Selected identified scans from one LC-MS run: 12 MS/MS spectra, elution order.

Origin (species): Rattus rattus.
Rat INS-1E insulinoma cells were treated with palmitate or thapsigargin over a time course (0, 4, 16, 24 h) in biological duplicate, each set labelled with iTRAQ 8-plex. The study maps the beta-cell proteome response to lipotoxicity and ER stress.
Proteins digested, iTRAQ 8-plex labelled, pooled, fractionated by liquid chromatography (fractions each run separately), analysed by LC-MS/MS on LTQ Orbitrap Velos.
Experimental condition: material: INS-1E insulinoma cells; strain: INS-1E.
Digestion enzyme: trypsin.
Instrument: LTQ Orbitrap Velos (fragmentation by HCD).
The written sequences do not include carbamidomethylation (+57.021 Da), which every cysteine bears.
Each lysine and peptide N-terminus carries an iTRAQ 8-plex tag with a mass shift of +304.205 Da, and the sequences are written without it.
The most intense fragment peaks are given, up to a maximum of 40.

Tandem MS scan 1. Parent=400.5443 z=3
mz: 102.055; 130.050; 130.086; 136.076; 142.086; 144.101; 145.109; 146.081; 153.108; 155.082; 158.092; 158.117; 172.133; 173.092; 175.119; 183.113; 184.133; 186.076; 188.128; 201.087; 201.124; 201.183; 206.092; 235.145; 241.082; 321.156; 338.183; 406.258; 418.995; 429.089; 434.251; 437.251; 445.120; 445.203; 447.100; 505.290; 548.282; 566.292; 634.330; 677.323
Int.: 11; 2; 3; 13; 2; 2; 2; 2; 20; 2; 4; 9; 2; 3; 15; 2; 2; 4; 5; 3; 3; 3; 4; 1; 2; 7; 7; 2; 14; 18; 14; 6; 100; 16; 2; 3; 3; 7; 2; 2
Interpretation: EAEEVYR (confidence 99%)
Chemical formula: C45[13C]7H82N13[15N]O18
Error: -2.2 ppm
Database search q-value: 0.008
Fragment ions: 102.055 = imm E; 136.076 = imm Y; 158.092 = y1-17; 175.119 = y1; 321.156 = y2-17; 338.183 = y2; 406.258 = a1; 434.251 = b1; 437.251 = y3; 505.290 = b2; 548.282 = y4-18; 566.292 = y4; 634.330 = b3; 677.323 = y5-18

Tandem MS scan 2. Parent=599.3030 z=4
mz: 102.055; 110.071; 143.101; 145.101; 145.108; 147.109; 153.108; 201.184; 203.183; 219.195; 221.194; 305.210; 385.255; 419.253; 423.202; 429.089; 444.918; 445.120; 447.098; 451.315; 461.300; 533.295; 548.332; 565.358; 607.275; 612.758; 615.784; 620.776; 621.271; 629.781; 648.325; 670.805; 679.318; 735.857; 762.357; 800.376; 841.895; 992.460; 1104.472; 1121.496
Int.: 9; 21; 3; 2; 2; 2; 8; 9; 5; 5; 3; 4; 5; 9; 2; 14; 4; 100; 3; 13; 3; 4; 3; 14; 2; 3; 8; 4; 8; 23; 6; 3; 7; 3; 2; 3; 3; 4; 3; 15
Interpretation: NNDNTEEHVLETENK (confidence 99%)
Chemical formula: C85[13C]14H160N28[15N]2O38
Error: -3.8 ppm
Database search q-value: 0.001
Fragment ions: 102.055 = imm E; 110.071 = imm H; 305.210 = cleaved tag; 419.253 = b1; 451.315 = y1; 533.295 = b2; 548.332 = y2-17; 565.358 = y2; 620.776 = b8-18^2+; 621.271 = b8-17^2+; 629.781 = b8^2+; 648.325 = b3; 670.805 = b9-17^2+; 679.318 = b9^2+; 735.857 = b10^2+; 762.357 = b4; 800.376 = b11^2+; 841.895 = b12-18^2+; 992.460 = b6; 1104.472 = b7-17; 1121.496 = b7

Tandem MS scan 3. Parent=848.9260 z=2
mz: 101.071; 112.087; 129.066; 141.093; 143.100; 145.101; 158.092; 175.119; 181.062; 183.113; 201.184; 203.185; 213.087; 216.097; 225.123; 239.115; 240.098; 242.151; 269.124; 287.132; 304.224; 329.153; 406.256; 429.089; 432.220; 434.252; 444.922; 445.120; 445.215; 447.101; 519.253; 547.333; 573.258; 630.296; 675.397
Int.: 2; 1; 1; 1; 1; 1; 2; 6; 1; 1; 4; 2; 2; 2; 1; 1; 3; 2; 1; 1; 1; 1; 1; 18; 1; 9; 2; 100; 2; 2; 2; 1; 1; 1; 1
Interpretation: ELQQVM[Oxidation]ESQER (confidence 90%)
Chemical formula: C62[13C]7H117N20[15N]O26S
Error: -1.8 ppm
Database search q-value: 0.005
Fragment ions: 101.071 = imm Q; 112.087 = imm R-17; 158.092 = y1-17; 175.119 = y1; 287.132 = y2-17; 406.256 = a1; 432.220 = y3; 434.252 = b1; 519.253 = y4; 547.333 = b2; 675.397 = b3

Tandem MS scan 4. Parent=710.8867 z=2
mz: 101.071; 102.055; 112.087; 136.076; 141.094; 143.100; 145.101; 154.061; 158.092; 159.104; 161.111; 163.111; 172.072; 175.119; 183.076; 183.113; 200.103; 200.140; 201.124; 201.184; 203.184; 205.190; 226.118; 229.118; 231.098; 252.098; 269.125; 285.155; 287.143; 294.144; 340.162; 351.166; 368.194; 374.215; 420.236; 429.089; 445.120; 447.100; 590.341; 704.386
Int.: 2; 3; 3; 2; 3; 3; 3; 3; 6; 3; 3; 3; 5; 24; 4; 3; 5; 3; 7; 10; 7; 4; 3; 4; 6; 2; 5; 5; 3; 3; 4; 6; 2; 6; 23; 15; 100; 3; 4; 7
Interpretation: DLGNLTEAQR (confidence 99%)
Chemical formula: C52[13C]7H101N18[15N]O21
Error: -2.5 ppm
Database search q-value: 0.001
Fragment ions: 101.071 = imm Q; 102.055 = imm E; 112.087 = imm R-17; 158.092 = y1-17; 175.119 = y1; 285.155 = LGN internal; 294.144 = y5-17^2+; 374.215 = y3; 420.236 = b1; 590.341 = b3; 704.386 = b4

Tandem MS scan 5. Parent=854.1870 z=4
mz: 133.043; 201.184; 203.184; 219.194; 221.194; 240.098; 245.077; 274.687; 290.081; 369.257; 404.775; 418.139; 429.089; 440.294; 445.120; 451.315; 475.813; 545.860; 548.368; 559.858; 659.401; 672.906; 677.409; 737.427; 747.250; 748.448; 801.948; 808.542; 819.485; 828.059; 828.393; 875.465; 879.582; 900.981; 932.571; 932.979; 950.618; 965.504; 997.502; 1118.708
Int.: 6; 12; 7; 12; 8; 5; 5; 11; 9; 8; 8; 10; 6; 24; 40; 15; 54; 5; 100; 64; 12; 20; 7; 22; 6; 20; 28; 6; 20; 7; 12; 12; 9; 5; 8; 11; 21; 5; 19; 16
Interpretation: KAAAPAPEEEM[Oxidation]DECEQALAAEPK (confidence 99%)
Chemical formula: C124[13C]21H237N36[15N]3O50S2
Error: -2.0 ppm
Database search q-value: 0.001
Fragment ions: 133.043 = imm C(cam); 245.077 = DE internal; 274.687 = y2^2+; 290.081 = EC internal; 369.257 = b1^2+; 404.775 = b2^2+; 418.139 = CEQ internal; 440.294 = b3^2+; 451.315 = y1; 475.813 = b4^2+; 548.368 = y2; 559.858 = b6^2+; 659.401 = y3-18; 672.906 = b8^2+; 677.409 = y3; 737.427 = b9^2+; 747.250 = PEEEM[Oxidation]D internal; 748.448 = y4; 801.948 = b10^2+; 808.542 = b2; 819.485 = y5; 875.465 = b11^2+; 879.582 = b3; 932.571 = y6; 932.979 = b12^2+; 950.618 = b4; 997.502 = b13^2+; 1118.708 = b6

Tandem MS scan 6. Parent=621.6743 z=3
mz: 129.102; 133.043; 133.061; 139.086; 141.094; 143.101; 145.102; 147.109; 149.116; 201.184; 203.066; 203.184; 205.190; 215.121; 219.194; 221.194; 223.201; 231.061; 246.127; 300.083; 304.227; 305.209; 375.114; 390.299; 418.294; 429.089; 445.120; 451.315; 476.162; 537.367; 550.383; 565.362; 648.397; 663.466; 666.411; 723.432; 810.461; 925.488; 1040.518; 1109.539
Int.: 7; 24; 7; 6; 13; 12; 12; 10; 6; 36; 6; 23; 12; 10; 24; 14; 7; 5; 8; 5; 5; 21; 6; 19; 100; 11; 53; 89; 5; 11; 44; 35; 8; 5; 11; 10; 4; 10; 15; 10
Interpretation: IFTGSDDCLVK (confidence 99%)
Chemical formula: C68[13C]14H135N19[15N]2O25S
Error: -3.1 ppm
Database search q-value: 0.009
Fragment ions: 133.043 = imm C(cam); 203.066 = SD internal; 231.061 = DD internal; 305.209 = cleaved tag; 375.114 = GSDD internal; 390.299 = a1; 418.294 = b1; 451.315 = y1; 537.367 = a2; 550.383 = y2; 565.362 = b2; 648.397 = b3-18; 663.466 = y3; 666.411 = b3; 723.432 = b4; 810.461 = b5; 925.488 = b6; 1040.518 = b7

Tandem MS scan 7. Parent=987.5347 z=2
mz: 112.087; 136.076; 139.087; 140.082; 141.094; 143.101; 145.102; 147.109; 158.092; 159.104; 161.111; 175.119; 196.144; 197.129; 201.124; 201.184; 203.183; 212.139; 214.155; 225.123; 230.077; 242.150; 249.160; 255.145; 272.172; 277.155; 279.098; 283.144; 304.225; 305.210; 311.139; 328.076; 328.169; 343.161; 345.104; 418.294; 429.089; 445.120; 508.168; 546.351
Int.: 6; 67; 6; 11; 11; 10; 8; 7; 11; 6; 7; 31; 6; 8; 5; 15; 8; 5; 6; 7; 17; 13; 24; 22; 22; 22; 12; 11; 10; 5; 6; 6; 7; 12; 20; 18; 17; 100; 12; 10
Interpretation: IQLYDNDIYFIPR (confidence 90%)
Chemical formula: C86[13C]7H140N21[15N]O25
Error: -0.8 ppm
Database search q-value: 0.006
Fragment ions: 112.087 = imm R-17; 136.076 = imm Y; 158.092 = y1-17; 175.119 = y1; 255.145 = y2-17; 272.172 = y2; 305.210 = cleaved tag; 343.161 = NDI internal; 345.104 = DND internal; 418.294 = b1; 508.168 = YDND internal; 546.351 = b2

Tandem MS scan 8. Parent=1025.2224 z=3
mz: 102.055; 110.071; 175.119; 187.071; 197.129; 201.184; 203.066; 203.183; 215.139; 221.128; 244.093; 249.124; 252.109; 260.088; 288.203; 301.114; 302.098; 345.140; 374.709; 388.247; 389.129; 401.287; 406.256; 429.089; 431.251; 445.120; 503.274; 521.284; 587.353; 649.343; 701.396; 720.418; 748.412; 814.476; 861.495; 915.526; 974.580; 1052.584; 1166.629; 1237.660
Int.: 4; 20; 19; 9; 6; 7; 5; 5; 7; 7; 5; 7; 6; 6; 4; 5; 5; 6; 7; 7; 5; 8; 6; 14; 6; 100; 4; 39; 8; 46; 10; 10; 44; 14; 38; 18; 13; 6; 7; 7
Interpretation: TDQVLLSDGEITFLANHTLNGEILR (confidence 99%)
Chemical formula: C128[13C]7H221N36[15N]O44
Error: +1.8 ppm
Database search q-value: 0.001
Fragment ions: 102.055 = imm E; 110.071 = imm H; 175.119 = y1; 187.071 = GE internal; 197.129 = IT-18 internal; 203.066 = SD internal; 215.139 = IT internal; 221.128 = TF-28 internal; 244.093 = DQ internal; 249.124 = TF internal; 252.109 = NH internal; 260.088 = SDG internal; 288.203 = y2; 301.114 = NGE internal; 302.098 = DGE internal; 389.129 = SDGE internal; 401.287 = y3; 406.256 = b1; 503.274 = b2-18; 521.284 = b2; 587.353 = y5; 649.343 = b3; 701.396 = y6; 720.418 = a4; 748.412 = b4; 814.476 = y7; 861.495 = b5; 915.526 = y8; 974.580 = b6; 1052.584 = y9; 1166.629 = y10; 1237.660 = y11

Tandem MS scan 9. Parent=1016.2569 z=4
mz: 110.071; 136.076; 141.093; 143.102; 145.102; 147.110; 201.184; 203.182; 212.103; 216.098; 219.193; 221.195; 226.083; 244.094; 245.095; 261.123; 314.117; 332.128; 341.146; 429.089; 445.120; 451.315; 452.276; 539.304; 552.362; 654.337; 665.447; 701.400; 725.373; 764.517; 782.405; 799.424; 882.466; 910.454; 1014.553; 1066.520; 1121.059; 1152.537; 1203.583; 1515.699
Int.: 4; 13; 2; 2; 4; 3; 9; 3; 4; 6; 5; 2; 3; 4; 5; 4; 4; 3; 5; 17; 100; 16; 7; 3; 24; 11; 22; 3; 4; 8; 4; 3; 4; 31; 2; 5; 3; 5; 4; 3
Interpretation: FSDAGQPM[Oxidation]SFILEFHFEPNEYFTNEVLTK (confidence 90%)
Chemical formula: C174[13C]14H273N41[15N]2O55S
Error: -0.8 ppm
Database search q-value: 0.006
Fragment ions: 110.071 = imm H; 136.076 = imm Y; 212.103 = PN internal; 216.098 = TN internal; 226.083 = NE-18 internal; 244.094 = NE internal; 245.095 = PM[Oxidation] internal; 314.117 = PM[Oxidation]S-18 internal; 332.128 = PM[Oxidation]S internal; 341.146 = EPN internal; 451.315 = y1; 452.276 = b1; 539.304 = b2; 552.362 = y2; 654.337 = b3; 665.447 = y3; 725.373 = b4; 764.517 = y4; 782.405 = b5; 882.466 = a6; 910.454 = b6; 1152.537 = b17^2+

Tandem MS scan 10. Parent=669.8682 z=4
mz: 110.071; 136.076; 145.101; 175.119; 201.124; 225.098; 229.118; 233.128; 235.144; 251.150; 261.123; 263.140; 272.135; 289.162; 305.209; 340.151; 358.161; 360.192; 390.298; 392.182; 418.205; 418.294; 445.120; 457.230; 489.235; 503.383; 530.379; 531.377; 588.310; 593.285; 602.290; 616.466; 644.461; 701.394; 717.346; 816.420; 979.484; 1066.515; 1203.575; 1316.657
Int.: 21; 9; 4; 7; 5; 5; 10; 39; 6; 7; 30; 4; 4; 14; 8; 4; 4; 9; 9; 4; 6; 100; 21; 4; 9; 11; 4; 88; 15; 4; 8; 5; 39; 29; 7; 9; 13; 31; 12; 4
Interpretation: LILPYVELDLHSYDLGIENR (confidence 99%)
Chemical formula: C116[13C]7H194N29[15N]O36
Error: -1.5 ppm
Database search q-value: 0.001
Fragment ions: 110.071 = imm H; 136.076 = imm Y; 175.119 = y1; 201.124 = VE-28 internal; 225.098 = HS internal; 229.118 = VE internal; 233.128 = PY-28 internal; 235.144 = YV-28 internal; 251.150 = LH internal; 261.123 = PY internal; 263.140 = YV internal; 272.135 = y2-17; 289.162 = y2; 305.209 = cleaved tag; 340.151 = ELD-18 internal; 358.161 = ELD internal; 360.192 = PYV internal; 390.298 = a1; 392.182 = YVE internal; 418.205 = y3; 418.294 = b1; 457.230 = VELD internal; 489.235 = PYVE internal; 503.383 = a2; 531.377 = b2; 588.310 = y5; 593.285 = y10-18^2+; 602.290 = y10^2+; 616.466 = a3; 644.461 = b3; 701.394 = y6; 717.346 = PYVELD internal; 816.420 = y7; 979.484 = y8; 1066.515 = y9; 1203.575 = y10; 1316.657 = y11

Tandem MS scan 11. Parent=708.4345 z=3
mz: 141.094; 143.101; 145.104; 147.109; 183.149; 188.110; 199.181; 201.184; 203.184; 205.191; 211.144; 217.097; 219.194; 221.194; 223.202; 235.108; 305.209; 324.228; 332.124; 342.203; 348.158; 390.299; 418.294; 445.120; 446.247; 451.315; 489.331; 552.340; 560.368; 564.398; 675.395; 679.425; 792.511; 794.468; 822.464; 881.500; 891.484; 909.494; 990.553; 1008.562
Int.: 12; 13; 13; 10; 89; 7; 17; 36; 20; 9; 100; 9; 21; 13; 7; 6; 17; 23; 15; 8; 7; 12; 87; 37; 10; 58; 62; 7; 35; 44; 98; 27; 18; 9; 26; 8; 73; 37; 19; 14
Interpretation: LAADFSVPLIIDIK (confidence 99%)
Chemical formula: C86[13C]14H167N21[15N]2O26
Error: -2.2 ppm
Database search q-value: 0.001
Fragment ions: 183.149 = PL-28 internal; 211.144 = PL internal; 217.097 = FS-18 internal; 235.108 = FS internal; 305.209 = cleaved tag; 324.228 = PLI internal; 342.203 = IID internal; 390.299 = a1; 418.294 = b1; 451.315 = y1; 489.331 = b2; 552.340 = PLIID internal; 560.368 = b3; 564.398 = y2; 675.395 = b4; 679.425 = y3; 792.511 = y4; 794.468 = a5; 822.464 = b5; 881.500 = a6; 891.484 = b6-18; 909.494 = b6; 990.553 = b7-18; 1008.562 = b7

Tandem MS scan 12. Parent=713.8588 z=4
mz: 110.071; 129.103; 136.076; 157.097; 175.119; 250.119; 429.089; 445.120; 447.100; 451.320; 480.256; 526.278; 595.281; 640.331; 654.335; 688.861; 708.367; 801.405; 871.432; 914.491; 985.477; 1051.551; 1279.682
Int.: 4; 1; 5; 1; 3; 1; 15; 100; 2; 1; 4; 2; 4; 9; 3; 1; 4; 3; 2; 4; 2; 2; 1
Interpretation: SFDFIHLDPFGTSVNYLDSAFR (confidence 99%)
Chemical formula: C126[13C]7H190N31[15N]O38
Error: -2.2 ppm
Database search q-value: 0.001
Fragment ions: 110.071 = imm H; 136.076 = imm Y; 175.119 = y1; 480.256 = y4; 526.278 = b6^2+; 595.281 = y5; 640.331 = b8^2+; 654.335 = b3; 688.861 = b9^2+; 708.367 = y6; 801.405 = b4; 871.432 = y7; 914.491 = b5; 985.477 = y8; 1051.551 = b6; 1279.682 = b8